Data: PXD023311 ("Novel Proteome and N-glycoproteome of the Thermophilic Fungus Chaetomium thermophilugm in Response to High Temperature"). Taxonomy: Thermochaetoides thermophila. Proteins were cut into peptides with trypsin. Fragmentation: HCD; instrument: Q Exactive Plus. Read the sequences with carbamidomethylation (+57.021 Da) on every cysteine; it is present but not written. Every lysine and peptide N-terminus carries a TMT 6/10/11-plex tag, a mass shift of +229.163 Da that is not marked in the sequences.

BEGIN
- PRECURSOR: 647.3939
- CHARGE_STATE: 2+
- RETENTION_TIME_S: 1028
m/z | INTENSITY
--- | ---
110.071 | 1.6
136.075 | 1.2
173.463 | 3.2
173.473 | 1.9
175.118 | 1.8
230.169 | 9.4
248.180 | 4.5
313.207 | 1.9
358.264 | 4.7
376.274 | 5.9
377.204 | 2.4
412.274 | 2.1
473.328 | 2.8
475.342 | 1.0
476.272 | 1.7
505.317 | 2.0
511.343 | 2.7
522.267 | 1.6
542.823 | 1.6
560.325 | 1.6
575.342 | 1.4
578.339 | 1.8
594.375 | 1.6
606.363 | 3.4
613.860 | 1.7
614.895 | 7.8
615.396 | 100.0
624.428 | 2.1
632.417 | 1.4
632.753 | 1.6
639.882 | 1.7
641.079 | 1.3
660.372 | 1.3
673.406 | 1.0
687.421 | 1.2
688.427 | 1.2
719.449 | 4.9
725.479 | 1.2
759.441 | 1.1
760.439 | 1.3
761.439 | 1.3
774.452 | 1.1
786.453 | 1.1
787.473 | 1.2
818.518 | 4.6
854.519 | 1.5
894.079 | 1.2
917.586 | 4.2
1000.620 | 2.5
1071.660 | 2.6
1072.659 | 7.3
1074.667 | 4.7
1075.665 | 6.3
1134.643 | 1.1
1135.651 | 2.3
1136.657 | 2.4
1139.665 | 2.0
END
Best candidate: M[Oxidation]VVLTEK
Match probability: 90%
Not ruled out: none
Mods: oxidation on M1; Elemental formula: C52[13C]8H106N10[15N]2O16S; Calculated mass: 1292.7780 Da; Share of listed intensity explained: 64%; Bonds covered: 6 of 6; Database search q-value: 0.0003; Observed mass: 1292.773 Da
Peak identities:
intact tag: 230.169
y1-H2O: 358.264
y1: 376.274
b1: 377.204
b2-CH4SO: 412.274
b2: 476.272
y2: 505.317
b3-CH4SO: 511.343
b3: 575.342
y3: 606.363
precursor-CH4SO 2+: 615.396
b4-CH4SO: 624.428
b4: 688.427
y4: 719.449
b5-CH4SO: 725.479
y5: 818.518
b6-CH4SO: 854.519
y6: 917.586